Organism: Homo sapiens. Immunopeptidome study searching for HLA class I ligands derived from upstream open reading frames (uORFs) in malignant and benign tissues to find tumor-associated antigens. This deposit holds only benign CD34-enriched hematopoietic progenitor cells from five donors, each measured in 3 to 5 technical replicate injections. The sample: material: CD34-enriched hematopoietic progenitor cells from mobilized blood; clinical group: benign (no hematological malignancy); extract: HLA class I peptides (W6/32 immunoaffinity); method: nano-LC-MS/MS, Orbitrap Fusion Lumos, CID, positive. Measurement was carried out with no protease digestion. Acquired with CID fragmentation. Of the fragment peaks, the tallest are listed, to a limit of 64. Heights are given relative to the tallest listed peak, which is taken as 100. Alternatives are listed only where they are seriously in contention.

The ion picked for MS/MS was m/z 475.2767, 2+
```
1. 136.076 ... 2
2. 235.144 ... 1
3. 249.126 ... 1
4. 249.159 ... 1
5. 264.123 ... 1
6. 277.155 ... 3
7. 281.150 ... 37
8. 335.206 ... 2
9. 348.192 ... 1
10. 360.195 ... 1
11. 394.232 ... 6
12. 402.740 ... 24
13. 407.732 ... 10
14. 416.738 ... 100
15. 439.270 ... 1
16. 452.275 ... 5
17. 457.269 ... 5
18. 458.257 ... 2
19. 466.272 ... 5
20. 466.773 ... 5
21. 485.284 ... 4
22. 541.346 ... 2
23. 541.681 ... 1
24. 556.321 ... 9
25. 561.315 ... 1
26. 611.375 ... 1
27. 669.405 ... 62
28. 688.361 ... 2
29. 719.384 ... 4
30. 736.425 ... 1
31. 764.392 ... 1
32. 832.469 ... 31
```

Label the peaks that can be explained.
281.15: y2
394.23: y3
736.43: y7
485.28: b5
556.32: b6
669.41: b7
335.21: b7²⁺
832.47: b8
416.74: b8²⁺
407.73: b8-H2O²⁺
466.27: parent-H2O²⁺
249.16: int. LY-CO
277.16: int. LY
348.19: int. ALY
136.08: Imm-Y
466.77: parent-H2O²⁺ 13C

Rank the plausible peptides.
{"GRTGLALYV": 0.90, "RGTGALIYV": 0.10}
More than one sequence is compatible with the scan.

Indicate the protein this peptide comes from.
Protein-S-isoprenylcysteine O-methyltransferase (ICMT, O60725), residues 40 to 48.

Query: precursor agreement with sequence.
The calculated m/z equals 475.2769; accordingly, the error equals -0.4 ppm.